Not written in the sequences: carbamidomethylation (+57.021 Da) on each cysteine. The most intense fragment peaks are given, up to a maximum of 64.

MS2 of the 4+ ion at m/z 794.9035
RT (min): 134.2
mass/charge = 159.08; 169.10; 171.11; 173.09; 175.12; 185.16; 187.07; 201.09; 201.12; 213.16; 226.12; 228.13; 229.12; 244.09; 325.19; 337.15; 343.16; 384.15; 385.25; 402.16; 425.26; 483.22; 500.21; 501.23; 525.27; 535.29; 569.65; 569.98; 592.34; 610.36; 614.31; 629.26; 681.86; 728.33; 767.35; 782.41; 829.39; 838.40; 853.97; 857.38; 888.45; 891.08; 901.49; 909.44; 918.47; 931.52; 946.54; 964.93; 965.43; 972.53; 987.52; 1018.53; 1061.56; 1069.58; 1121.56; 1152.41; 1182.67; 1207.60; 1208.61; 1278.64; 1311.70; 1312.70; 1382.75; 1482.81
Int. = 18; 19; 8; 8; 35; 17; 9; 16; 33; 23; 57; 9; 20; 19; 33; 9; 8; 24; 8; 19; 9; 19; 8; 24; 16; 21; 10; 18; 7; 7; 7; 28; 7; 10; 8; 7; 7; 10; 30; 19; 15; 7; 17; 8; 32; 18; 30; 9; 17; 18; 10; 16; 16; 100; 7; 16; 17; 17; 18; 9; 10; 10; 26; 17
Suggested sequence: SADGAVLPAMAEEVEPQVAELPAFETVLHR
Match confidence: 99%
Mods: none
Molecular formula: C140H222N36O46S
Cleavages seen: 15 of 29
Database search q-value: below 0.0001
Source protein: Uncharacterized protein (SPOA0123, Q5LLA3)
Protein's organism: Ruegeria pomeroyi
Neutral mass: 3175.585 Da
Order not shown by the fragments: S1-A2, D3-A5, P8-A9, M10-V14, P16-V18, F24-V27, L28-H29
Interpreted peaks: 159.08: b2, 175.12: y1, 228.13: int. GAV, 244.09: int. ADG, 325.19: int. PQV, 343.16: int. DGAV, 384.15: b5-H2O, 402.16: b5, 425.26: y3, 483.22: b6-H2O, 500.21: int. PAMAE, 501.23: b6, 525.27: int. PQVAE, 535.29: y9++, 569.65: y15+++, 569.98: y15+++ isotope, 614.31: b7, 629.26: int. PAMAEE, 782.41: b9, 853.97: y15++, 901.49: y7, 918.47: y16++, 972.53: y8, 1069.58: y9, 1182.67: y10, 1311.70: y11, 1312.70: y11 isotope, 1382.75: y12

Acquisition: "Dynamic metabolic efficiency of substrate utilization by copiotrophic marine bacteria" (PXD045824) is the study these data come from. The study's record names Alteromonas macleodii and Ruegeria pomeroyi DSS-3. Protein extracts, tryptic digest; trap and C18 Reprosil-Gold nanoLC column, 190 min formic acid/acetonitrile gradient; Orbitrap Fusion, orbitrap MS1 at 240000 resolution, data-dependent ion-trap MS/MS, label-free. The sample: strain: DSS-3; material: cells; medium: acetate. Proteins were proteolysed with trypsin. Data were collected on Orbitrap Fusion.